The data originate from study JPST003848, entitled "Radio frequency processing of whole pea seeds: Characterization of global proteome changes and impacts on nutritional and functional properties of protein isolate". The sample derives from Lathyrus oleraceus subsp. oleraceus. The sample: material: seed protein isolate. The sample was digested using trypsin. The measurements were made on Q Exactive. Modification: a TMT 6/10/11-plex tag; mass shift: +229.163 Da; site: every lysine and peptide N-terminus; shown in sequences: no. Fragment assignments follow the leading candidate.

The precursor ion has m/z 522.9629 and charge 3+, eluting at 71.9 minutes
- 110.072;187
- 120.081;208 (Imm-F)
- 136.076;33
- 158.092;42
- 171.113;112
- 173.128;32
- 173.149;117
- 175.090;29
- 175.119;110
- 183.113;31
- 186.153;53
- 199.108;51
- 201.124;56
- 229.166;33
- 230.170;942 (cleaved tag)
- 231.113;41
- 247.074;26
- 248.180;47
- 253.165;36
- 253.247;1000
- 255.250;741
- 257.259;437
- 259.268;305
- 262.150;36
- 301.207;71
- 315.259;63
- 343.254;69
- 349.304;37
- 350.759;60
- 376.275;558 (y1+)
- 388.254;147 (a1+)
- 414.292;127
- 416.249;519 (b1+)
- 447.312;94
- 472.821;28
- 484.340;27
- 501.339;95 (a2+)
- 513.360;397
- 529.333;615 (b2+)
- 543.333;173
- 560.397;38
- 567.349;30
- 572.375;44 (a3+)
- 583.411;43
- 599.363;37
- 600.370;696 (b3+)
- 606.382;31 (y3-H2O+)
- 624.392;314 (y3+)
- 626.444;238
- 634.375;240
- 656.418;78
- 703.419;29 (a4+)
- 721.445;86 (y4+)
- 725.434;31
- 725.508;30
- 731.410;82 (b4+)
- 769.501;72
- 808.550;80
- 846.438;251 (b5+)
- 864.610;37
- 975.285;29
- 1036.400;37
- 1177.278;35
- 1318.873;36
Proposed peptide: WLAMDPTFK
Certainty: 99%
Competing matches: none in contention
Modified residues: only the fixed ones; From protein: Importin subunit beta-1 (KIW84_070679, A0A9D4ZUS0); Protein positions: 82-90; Residues whose order the peaks leave open: T7-F8